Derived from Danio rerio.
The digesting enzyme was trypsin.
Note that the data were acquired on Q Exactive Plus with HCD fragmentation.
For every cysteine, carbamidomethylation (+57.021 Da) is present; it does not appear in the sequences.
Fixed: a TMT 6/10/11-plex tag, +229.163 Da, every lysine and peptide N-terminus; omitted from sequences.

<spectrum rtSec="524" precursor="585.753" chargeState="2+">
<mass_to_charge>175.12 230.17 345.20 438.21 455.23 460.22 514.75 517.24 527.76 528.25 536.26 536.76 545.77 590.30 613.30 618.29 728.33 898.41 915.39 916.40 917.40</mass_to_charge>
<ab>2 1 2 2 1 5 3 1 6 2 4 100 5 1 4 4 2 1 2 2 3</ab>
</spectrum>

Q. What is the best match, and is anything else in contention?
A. {"DDGTPNS(ph)R": "high"}

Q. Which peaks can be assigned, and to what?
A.
536.76 p-H3PO4++
460.22 b2
613.30 y6-H3PO4
618.29 b4
175.12 y1
345.20 b1
728.33 y7-H3PO4
230.17 intact tag
590.30 a4
517.24 b3
455.23 y4-H3PO4
898.41 b7-H3PO4

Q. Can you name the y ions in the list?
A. y1.

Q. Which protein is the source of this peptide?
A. CD99 antigen-like protein 2 (cd99l2, Q6DBW9), residues 118 to 125.

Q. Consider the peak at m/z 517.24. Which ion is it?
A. What appears at m/z 517.24 is b3, namely the first 3 residues (DDG), charge 1+.

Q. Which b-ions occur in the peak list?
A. b1, b2, b3 and b4.